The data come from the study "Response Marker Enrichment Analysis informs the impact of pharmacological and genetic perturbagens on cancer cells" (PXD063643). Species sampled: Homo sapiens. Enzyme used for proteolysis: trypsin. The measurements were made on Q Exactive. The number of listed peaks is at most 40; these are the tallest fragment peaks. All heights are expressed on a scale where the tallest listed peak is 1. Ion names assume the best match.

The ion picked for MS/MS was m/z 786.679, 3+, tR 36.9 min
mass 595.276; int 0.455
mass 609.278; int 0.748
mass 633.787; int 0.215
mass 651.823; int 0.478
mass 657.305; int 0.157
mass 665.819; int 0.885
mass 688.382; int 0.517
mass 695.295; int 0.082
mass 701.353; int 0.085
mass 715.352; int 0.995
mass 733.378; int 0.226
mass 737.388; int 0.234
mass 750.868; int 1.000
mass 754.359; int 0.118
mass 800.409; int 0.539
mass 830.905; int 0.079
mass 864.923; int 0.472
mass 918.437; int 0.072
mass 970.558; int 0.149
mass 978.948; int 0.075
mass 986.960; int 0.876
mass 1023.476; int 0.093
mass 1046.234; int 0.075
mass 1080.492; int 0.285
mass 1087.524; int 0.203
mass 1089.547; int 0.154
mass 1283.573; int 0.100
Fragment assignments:
695.30 b7
1080.49 b11
609.28 b12(2+) +H
665.82 b13(2+) +L
715.35 b14(2+) +V
750.87 b15(2+) +A
800.41 b16(2+) +V
864.92 b17(2+) +E
986.96 b19(2+) +ED
657.31 b13-NH3(2+)
Peptide: C[Carbamidomethyl]GSGPVHISGQHLVAVEEDAES[Phospho]
How sure: 0.90
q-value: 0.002 | Source protein: Nucleophosmin (NPM1, P06748) | Organism: Homo sapiens | Cleavage: one end was not made by the enzyme | Stretches of unproven order: C1-H7, I8-Q11, E18-D19, A20-S22